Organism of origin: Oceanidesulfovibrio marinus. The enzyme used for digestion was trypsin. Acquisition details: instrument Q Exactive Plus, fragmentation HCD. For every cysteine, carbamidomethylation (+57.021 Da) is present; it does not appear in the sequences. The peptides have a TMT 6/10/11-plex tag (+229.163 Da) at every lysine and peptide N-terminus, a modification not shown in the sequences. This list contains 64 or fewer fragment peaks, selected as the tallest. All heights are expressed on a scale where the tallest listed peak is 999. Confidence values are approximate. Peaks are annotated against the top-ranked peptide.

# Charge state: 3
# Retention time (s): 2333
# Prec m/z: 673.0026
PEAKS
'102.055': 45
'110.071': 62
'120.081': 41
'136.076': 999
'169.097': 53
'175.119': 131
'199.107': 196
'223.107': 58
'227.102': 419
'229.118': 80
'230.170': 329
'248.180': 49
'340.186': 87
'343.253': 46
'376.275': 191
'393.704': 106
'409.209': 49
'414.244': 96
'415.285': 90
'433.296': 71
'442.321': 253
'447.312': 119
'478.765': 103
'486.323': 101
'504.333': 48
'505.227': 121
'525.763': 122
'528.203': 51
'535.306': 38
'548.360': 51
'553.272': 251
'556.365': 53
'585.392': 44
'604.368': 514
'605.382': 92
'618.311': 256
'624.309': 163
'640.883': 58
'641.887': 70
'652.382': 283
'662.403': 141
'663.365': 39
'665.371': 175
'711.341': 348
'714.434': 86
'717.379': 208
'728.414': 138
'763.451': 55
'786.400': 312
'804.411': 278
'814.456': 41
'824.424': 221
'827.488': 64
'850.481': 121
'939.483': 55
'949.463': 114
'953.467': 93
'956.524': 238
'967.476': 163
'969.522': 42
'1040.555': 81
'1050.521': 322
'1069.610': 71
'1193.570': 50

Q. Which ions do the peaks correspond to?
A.
imm(E)	102.055
imm(Y)	136.076
y1	175.119
internal-PE-28	199.107
internal-PE	227.102
tag ion	230.170
internal-PEL	340.186
b2	505.227
y10^2	525.763
y5	553.272
b3	618.311
y6	624.309
y7	711.341
b4	717.379
b5-18	786.400
b5	804.411
y8	824.424
a6	939.483
b6-18	949.463
y9	953.467
b6	967.476
y10	1050.521
b8	1193.570

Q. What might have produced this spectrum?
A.
#1 DCLVSYPELSAGSYAR [99%]

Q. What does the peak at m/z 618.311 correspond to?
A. The signal at m/z 618.311 is annotated b3: the first 3 residues (DCL), charge 1+.

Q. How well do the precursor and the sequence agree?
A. Against the calculated m/z of 673.0015, the error is +1.7 ppm.

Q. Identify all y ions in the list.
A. y1, y5, y6, y7, y8, y9 and y10.